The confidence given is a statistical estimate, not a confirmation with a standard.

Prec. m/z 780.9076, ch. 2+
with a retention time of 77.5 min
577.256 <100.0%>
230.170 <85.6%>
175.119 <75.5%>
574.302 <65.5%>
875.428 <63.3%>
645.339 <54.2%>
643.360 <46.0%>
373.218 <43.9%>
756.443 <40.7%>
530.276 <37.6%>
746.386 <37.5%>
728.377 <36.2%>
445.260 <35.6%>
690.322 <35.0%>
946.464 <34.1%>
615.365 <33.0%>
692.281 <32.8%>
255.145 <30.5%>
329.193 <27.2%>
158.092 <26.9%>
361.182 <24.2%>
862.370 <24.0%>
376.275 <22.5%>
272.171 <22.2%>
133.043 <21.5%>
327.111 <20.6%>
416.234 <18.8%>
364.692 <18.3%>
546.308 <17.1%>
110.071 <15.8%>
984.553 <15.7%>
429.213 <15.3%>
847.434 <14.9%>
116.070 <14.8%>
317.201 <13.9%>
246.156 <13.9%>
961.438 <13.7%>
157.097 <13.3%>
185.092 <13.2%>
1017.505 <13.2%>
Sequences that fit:
#1 [+229.1629]-GEGGILIN[+0.9840]SQ[+0.9840]GER (secure, 99%)
Bonds covered: 8 of 12 | From protein: Succinate dehydrogenase [ubiquinone] flavoprotein subunit, mitochondrial (SDHA, P31040) | Protein positions: 313-325 | Neutral mass: 1559.801 Da
Annotation: 175.119 is y1, 361.182 is y3, 577.256 is y5, 692.281 is y6, 416.234 is b2, 530.276 is b4, 643.360 is b5, 756.443 is b6, 984.553 is b8, 158.092 is y1-NH3, 445.260 is a3, 615.365 is a5, 230.170 is cleaved tag

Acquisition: Origin (species): Homo sapiens. Recorded for this sample: strain: HuCCT1; material: biliary tract cancer cells; extract: whole proteome. The digest was prepared with trypsin. Instrument | Q Exactive.